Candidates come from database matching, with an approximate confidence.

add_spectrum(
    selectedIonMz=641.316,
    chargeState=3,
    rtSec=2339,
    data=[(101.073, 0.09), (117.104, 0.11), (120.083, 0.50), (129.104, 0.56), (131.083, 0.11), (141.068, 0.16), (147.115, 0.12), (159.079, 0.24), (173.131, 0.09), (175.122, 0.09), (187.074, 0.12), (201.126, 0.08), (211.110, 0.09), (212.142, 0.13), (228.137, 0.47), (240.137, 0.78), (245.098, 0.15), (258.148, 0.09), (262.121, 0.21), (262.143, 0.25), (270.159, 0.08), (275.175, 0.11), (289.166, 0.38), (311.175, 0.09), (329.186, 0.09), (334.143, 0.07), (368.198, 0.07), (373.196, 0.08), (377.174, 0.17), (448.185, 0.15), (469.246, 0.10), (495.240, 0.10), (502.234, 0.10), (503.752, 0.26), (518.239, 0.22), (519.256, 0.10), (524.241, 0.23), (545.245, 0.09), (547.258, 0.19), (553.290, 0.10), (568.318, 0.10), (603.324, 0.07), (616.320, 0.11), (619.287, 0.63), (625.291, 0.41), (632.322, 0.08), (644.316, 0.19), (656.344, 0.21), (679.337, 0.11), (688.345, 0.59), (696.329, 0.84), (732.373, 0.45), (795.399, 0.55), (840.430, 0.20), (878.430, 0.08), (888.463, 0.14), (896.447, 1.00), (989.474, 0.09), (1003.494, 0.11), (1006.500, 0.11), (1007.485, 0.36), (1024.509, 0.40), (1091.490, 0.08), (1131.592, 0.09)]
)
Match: ADFNVPM[+15.9949]KDGVITNDNR - 0.99
Modifications: oxidation on M7 | Formula: C80H128N24O29S | Calculated monoisotopic mass: 1920.9000 Da | Intensity explained: 35% | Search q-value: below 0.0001 | Order not shown by the fragments: A1-D2, N14-D15
Fragment matches:
  175.122 y1
  289.166 y2
  518.239 y4
  619.287 y5
  732.373 y6
  888.463 y8
  1003.494 y9
  1131.592 y10
  688.345 y12++
  187.074 b2
  334.143 b3
  448.185 b4
  547.258 b5
  644.316 b6
  1091.490 b10
  656.344 y12-CH4SO++
  679.337 y12-H2O++
  159.079 a2
  616.320 a6
  311.175 int. NVP
  329.186 int. ITN
  373.196 int. PM[+15.9949]K
  545.245 int. PM[+15.9949]KDG
  120.083 immonium F
Further peaks fit a co-eluting peptide: GTVQTVATFDDK/2 at m/z 641.33, with y1 147.115, b3 258.148, y2 262.143, y3 377.174, y4 524.241, y5 625.291, y6 696.329, y7 795.399, y8 896.447, y9 1024.509

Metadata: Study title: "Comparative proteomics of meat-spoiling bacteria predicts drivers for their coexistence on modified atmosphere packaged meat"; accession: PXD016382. Conditions of this sample: material: bacterial cells; medium: meat simulation medium; time: exponential growth phase. Proteolysis: trypsin. Fragment spectra were generated by HCD and measured on Q Exactive HF-X.